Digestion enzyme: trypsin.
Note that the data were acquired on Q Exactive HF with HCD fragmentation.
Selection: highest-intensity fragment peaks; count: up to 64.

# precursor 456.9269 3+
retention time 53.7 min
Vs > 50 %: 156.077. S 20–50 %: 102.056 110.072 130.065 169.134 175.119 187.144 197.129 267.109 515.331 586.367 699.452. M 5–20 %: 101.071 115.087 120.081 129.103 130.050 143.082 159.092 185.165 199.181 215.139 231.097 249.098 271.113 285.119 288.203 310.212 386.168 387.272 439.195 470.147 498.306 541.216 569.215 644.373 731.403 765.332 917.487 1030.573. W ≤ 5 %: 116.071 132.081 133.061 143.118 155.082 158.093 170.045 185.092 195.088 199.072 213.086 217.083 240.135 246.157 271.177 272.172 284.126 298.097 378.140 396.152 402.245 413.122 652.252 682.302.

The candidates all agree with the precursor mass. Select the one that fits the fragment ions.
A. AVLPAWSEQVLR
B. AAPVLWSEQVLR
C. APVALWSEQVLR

B

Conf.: very strong
Peaks accounted for: Imm-Q (101.071) | Imm-E (102.056) | a2 (115.087) | b2 (143.082) | y1-NH3 (158.093) | Imm-W (159.092) | y1 (175.119) | b3 (240.135) | y2-NH3 (271.177) | y2 (288.203) | internal-PVL (310.212) | y3 (387.272) | y4-NH3 (498.306) | y4 (515.331) | y5 (644.373) | y6 (731.403) | y7 (917.487) | y8 (1030.573)